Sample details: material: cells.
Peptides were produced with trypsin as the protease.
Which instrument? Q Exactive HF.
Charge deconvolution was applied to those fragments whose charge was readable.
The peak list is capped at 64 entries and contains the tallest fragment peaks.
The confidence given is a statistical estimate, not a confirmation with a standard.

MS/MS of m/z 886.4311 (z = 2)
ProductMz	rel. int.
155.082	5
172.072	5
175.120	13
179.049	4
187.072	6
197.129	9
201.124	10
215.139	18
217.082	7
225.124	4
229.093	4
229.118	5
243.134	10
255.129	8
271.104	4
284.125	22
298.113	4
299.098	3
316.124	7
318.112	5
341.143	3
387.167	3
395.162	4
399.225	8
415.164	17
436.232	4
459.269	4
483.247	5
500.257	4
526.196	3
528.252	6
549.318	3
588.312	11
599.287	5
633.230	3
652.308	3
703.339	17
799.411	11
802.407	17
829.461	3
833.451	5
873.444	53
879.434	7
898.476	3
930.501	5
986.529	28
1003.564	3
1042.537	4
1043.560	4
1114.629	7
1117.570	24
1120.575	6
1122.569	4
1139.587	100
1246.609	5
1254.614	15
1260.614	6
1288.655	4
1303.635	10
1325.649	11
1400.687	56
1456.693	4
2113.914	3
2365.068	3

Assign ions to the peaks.
internal PG 155.08, internal NG 172.07, y1 175.12, internal GE 187.07, a2 215.14, b2-H2O 225.12, b2 243.13, internal EPG 284.13, internal GEM 318.11, internal IAVD 399.23, internal PGEM 415.16, y4 459.27, internal PGEMI 528.25, y5 588.31, internal PGEMIA 599.29, y6 703.34, y7 802.41, y8 873.44, y9 986.53, y10 1117.57, y11 1246.61, y12 1303.64, y13 1400.69

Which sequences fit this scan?
EIEPGEMIAVDENGLR
Match probability: 99%
Could also be: nothing close

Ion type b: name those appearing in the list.
b2.